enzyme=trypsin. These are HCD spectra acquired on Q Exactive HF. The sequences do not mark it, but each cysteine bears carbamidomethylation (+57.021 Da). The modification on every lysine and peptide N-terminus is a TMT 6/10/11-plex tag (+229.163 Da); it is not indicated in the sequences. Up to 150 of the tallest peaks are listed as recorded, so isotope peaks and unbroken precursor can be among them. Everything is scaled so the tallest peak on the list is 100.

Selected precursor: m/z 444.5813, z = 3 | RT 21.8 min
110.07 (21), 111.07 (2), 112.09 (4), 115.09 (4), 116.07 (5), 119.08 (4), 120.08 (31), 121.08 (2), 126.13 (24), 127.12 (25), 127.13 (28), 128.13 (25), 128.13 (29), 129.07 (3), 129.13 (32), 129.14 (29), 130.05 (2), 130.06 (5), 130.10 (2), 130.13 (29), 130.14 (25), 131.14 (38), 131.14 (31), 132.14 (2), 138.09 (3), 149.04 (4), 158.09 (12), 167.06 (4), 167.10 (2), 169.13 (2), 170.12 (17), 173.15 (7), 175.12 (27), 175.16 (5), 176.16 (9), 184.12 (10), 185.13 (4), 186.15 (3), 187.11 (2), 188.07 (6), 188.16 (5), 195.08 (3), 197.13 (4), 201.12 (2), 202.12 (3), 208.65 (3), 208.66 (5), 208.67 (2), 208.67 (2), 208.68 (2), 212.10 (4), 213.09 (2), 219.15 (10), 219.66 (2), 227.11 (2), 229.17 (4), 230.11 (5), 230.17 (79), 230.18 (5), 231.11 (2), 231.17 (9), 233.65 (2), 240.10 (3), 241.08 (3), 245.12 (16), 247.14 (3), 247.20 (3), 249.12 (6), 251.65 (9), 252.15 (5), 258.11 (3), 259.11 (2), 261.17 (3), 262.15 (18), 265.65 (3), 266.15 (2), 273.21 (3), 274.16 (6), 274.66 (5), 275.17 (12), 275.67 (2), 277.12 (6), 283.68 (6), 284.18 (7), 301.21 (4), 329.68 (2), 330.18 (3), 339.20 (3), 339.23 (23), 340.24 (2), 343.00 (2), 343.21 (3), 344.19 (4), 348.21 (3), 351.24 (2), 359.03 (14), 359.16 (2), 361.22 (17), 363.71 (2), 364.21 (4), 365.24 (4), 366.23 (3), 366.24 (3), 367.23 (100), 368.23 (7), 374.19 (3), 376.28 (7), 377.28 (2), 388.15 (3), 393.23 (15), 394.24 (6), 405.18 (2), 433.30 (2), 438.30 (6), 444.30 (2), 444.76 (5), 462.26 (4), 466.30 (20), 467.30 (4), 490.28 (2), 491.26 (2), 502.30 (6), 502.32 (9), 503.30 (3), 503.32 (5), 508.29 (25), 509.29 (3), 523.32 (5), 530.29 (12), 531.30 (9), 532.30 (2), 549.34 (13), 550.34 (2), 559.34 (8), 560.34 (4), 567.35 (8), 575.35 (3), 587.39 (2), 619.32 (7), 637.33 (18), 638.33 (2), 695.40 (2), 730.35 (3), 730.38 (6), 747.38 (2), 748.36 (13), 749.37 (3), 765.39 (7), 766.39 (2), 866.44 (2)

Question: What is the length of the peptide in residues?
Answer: A total of 9 residues.

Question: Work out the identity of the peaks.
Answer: y_1 = 175.12 | y_2 = 262.15 | y_3 = 361.22 | y_4 = 508.29 | y_5 = 637.33 | y_6 = 765.39 | y_7 = 866.44 | b_1 = 367.23 | b_1^2 = 184.12 | b_2 = 466.30 | b_2^2 = 233.65 | b_3 = 567.35 | b_3^2 = 284.18 | b_4 = 695.40 | b_4^2 = 348.21 | y_1-NH3 = 158.09 | y_2-NH3 = 245.12 | y_3-H2O = 343.21 | y_3-NH3 = 344.19 | y_4-H2O = 490.28 | y_4-NH3 = 491.26 | y_5-H2O = 619.32 | y_6-H2O = 747.38 | y_6-NH3 = 748.36 | y_6-H2O^2 = 374.19 | b_3-H2O = 549.34 | b_3-H2O^2 = 275.17 | b_4-H2O^2 = 339.20 | a_1 = 339.23 | a_2 = 438.30 | VS internal = 187.11 | VT internal = 201.12 | TQ-CO internal = 202.12 | TQ-H2O internal = 212.10 | FV-CO internal = 219.15 | TQ internal = 230.11 | QE-H2O internal = 240.10 | FV internal = 247.14 | EF-CO internal = 249.12 | QE internal = 258.11 | EF-H2O internal = 259.11 | EF internal = 277.12 | TQE internal = 359.16 | QEF internal = 405.18 | imm(H) = 110.07 | imm(R-NH3) = 112.09 | imm(F) = 120.08 | whole tag = 230.17 | reporter ion = 126.13 | reporter ion = 127.12 | reporter ion = 127.13 | reporter ion = 128.13 | reporter ion = 128.13 | reporter ion = 129.13 | reporter ion = 129.14 | reporter ion = 130.13 | reporter ion = 130.14 | reporter ion = 131.14 | reporter ion = 131.14 | imm(H) M+1 = 111.07 | imm(F) M+1 = 121.08 | reporter ion M+1 = 132.14 | whole tag M+1 = 231.17 | b_3-H2O^2 M+1 = 275.67 | a_1 M+1 = 340.24 | b_1 M+1 = 368.23 | b_2 M+1 = 467.30 | y_4 M+1 = 509.29 | b_3-H2O M+1 = 550.34 | y_5 M+1 = 638.33 | y_6-NH3 M+1 = 749.37 | y_6 M+1 = 766.39

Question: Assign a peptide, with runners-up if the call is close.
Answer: HVTQEFVSR, very high, 99%

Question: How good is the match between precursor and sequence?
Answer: Error in ppm: +1.8 (calculated m/z 444.5805).